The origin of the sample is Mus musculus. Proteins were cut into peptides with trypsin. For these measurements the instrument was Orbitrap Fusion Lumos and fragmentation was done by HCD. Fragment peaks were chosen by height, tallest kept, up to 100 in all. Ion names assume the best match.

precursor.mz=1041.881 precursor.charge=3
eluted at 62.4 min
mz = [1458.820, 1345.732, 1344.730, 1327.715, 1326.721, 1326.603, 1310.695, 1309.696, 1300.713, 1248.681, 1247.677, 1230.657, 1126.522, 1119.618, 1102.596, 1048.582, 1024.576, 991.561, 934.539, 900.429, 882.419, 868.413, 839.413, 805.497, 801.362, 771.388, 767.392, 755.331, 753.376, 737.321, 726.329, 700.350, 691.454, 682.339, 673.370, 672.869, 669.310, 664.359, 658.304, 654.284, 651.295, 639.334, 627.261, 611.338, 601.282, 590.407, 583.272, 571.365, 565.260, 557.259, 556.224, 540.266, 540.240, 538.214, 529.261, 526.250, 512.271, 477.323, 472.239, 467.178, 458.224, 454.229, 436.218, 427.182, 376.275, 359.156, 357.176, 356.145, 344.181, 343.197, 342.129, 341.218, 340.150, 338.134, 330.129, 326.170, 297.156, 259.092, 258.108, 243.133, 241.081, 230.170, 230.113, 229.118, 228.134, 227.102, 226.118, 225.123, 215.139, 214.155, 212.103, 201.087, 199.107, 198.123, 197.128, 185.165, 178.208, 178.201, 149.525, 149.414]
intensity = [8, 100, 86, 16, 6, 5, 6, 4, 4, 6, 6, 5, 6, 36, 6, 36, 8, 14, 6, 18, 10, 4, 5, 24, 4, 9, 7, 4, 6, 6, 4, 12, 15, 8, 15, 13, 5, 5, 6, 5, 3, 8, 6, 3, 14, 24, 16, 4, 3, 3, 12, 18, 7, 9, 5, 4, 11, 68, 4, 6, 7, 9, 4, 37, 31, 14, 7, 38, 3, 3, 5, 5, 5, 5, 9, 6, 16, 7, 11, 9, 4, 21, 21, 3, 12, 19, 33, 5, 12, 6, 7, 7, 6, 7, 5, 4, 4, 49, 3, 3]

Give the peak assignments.
198.123 = int. PQ-CO; 199.107 = int. EP-CO; 201.087 = int. AE; 212.103 = int. TQ-H2O; 215.139 = a2; 225.123 = b2-H2O; 226.118 = int. PQ; 227.102 = int. EP; 228.134 = int. VQ; 229.118 = int. EV; 230.113 = int. TQ; 230.170 = tag ion; 241.081 = int. EE-H2O; 243.133 = b2; 258.108 = int. QE; 259.092 = int. EE; 297.156 = int. PQA; 326.170 = b3-H2O; 330.129 = int. EEA; 338.134 = int. EPE-H2O; 341.218 = int. IVQ; 343.197 = int. LTQ; 344.181 = b3; 356.145 = int. EPE; 357.176 = int. QEV; 359.156 = int. TQE; 376.275 = y1; 427.182 = int. AEPE; 454.229 = b4-H2O; 458.224 = int. TQEV; 472.239 = b4; 477.323 = y2; 540.240 = int. PQAGGE; 540.266 = int. PEEAI; 583.272 = b5-H2O; 590.407 = y3; 601.282 = b5; 639.334 = int. PEEAIV; 664.359 = y11-NH3 2+; 672.869 = y11 2+; 673.370 = y11 2+ 13C; 682.339 = b6-H2O; 691.454 = y4; 700.350 = b6; 753.376 = b7-H2O; 771.388 = b7; 805.497 = y5; 882.419 = b8-H2O; 900.429 = b8; 934.539 = y6; 991.561 = y7; 1048.582 = y8; 1102.596 = y9-NH3; 1119.618 = y9; 1126.522 = b10; 1230.657 = y10-NH3; 1247.677 = y10; 1248.681 = y10 13C; 1326.603 = b12; 1327.715 = y11-NH3; 1344.730 = y11; 1345.732 = y11 13C

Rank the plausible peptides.
ELTQEVAEPEEAIVQIPQAGGENTITK[+229.1629]
Certainty: 99%

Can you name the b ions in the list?
b2, b3, b4, b5, b6, b7, b8, b10 and b12.

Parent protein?
Leucine-rich repeat flightless-interacting protein 1 (Lrrfip1, Q3UZ39), residues 456 to 482.

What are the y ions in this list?
y1, y2, y3, y4, y5, y6, y7, y8, y9, y10 and y11.

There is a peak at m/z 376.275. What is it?
m/z: 376.275 | Ion: y1 | Description: the last residue (K), charge 1+